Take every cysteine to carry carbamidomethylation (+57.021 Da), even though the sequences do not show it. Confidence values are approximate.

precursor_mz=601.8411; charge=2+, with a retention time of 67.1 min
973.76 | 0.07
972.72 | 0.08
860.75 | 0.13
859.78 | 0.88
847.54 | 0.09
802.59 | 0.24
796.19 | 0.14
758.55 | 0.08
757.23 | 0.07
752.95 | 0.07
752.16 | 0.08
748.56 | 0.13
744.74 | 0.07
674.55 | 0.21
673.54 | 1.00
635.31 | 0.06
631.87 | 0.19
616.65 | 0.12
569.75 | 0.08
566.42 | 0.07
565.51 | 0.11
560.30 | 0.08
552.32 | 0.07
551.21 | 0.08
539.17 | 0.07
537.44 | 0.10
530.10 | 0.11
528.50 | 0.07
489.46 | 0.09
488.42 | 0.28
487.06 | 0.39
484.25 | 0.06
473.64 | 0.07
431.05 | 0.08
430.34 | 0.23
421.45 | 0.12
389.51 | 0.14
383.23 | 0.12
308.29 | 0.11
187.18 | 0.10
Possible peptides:
- ETIGEGKVTLR - 99%
Chemical formula: C51H91N15O18 | Calculated mass: 1201.6667 Da | Error: +0.8 ppm | Intensity explained: 68% | Bonds covered: 8 of 10 | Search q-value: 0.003 | Source protein: Myelin-oligodendrocyte glycoprotein (MOG, P55803) | Protein positions: 102-112
Explained peaks: 383.23 b4-H2O+, 389.51 y3+, 421.45 y8-H2O++, 430.34 y8++, 487.06 y9++, 488.42 y4+, 489.46 y4+ M+1, 528.50 y10-H2O++, 530.10 b5+, 537.44 y10++, 616.65 y5+, 673.54 y6+, 674.55 y6+ M+1, 802.59 y7+, 859.78 y8+, 860.75 y8+ M+1, 972.72 y9+

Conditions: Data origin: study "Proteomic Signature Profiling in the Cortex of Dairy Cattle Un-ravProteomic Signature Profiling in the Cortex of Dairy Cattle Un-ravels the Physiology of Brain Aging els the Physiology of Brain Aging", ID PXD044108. The analysed material came from Bos taurus. The peptides come from proteins digested with trypsin. The peptide ions were fragmented by CID; the mass spectrometer was LTQ Orbitrap. MS2 resolution: low (0.5 m/z tolerance).